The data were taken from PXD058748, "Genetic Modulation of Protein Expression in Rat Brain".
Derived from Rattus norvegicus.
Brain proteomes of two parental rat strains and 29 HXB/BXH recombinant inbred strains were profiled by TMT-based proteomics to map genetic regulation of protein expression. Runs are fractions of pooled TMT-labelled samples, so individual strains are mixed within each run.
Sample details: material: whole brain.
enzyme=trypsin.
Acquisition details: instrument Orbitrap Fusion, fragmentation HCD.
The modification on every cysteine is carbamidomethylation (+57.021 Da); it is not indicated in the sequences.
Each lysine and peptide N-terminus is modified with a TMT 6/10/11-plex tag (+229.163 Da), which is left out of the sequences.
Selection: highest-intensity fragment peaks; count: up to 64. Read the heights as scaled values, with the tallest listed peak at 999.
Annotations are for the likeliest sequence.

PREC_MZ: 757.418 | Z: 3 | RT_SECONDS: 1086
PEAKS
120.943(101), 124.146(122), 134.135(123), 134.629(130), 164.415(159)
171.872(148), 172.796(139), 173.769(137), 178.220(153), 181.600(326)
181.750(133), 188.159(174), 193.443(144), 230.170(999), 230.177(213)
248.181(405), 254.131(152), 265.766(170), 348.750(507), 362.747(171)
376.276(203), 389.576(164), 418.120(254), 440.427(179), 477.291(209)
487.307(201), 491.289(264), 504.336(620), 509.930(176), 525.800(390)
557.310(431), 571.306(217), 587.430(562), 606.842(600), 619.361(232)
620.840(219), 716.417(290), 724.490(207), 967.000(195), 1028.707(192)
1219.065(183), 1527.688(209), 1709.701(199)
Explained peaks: {"230.17": "tag ion", "504.34": "y2", "587.43": "b1", "716.42": "y4", "491.29": "b4++", "418.12": "PCC internal", "619.36": "y3", "620.84": "b6++", "571.31": "b5++", "724.49": "b2", "376.28": "y1", "487.31": "y2-NH3", "362.75": "b2++"}
First choice: KHPCCVLSNPDQK
Posterior probability: 99%
Molecular formula: C89[13C]12H167N24[15N]3O27S2
Explained intensity: 40%
Bond coverage: 9 of 12
Source protein: Nuclear factor 1 (Nfib, A0ABK0M4W7)
Protein positions: 100-112
Precursor neutral mass: 2269.232 Da
Order taken from the database: P3-C4, L7-N9